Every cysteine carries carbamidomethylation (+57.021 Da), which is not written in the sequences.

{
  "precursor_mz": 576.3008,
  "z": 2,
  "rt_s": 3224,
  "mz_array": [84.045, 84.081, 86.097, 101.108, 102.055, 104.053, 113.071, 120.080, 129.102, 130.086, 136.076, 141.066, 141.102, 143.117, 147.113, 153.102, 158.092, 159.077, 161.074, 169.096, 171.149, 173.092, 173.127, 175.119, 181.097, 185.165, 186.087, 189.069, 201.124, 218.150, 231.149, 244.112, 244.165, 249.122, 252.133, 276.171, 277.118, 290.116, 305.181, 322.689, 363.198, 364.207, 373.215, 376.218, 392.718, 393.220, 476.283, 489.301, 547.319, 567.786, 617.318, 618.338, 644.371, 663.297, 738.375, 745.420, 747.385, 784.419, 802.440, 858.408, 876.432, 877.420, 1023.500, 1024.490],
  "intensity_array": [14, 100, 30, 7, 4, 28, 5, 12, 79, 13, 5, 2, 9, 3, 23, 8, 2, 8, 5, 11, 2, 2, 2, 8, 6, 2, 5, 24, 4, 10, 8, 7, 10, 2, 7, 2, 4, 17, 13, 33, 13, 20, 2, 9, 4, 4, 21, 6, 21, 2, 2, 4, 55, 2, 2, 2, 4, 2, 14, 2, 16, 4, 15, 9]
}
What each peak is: 84.081 K-17 immonium, 129.102 y1-18, 86.097 L/I immonium, 147.113 y1, 876.432 y8, 1023.500 y9, 84.045 E-18 immonium, 305.181 y3, 130.086 y1-17, 120.080 F immonium, 218.150 y2, 376.218 y4, 101.108 a1, 489.301 y5, 102.055 E immonium, 747.385 y7, 201.124 y2-17, 618.338 y6, 663.297 b5, 858.408 y8-18, 276.171 b2, 567.786 prec-17^2
Sequences that fit:
- KFEEELASAK - high, 99%
PTMs: none
Calculated monoisotopic mass: 1150.5870 Da
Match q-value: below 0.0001
Stretches of unproven order: none

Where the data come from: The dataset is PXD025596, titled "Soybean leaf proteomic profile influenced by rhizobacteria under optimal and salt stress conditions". The sample was taken from Glycine max. Sample details: material: leaf; setting: growth chamber, vermiculite; time: 28 days after planting. The digesting enzyme was trypsin. The mass spectrometer used for acquisition was Q Exactive HF.